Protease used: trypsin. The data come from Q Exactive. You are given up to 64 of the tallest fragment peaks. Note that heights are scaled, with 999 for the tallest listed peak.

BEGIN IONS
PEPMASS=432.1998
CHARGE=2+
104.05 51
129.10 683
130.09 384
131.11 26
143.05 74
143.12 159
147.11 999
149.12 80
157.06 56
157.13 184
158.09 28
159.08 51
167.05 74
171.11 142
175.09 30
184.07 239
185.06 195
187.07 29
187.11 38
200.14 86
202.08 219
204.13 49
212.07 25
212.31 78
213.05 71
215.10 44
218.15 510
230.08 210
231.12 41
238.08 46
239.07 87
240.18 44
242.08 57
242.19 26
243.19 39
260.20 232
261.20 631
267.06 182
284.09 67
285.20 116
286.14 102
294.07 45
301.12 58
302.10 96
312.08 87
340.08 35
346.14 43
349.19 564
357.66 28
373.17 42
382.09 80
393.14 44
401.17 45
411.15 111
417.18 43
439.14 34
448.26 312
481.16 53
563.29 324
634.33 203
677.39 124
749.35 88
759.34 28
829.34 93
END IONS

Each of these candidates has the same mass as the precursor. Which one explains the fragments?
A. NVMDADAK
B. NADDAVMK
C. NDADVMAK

Answer: C, NDADVMAK.

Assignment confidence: very high, 99%
Matched peaks:
| m/z | ion |
|---|---|
| 147.11 | y1 |
| 218.15 | y2 |
| 349.19 | y3 |
| 448.26 | y4 |
| 563.29 | y5 |
| 634.33 | y6 |
| 749.35 | y7 |
| 230.08 | b2 |
| 301.12 | b3 |
| 129.10 | y1-H2O |
| 130.09 | y1-NH3 |
| 200.14 | y2-H2O |
| 212.07 | b2-H2O |
| 213.05 | b2-NH3 |
| 284.09 | b3-NH3 |
| 202.08 | a2 |
| 159.08 | int DA-CO |
| 187.07 | int DA |
| 187.11 | int DV-CO |
| 215.10 | int DV |
| 231.12 | int VM |
| 286.14 | int ADV |
| 302.10 | int DAD |
| 346.14 | int DVM |
| 401.17 | int DADV |
| 417.18 | int ADVM |
| 104.05 | M immonium |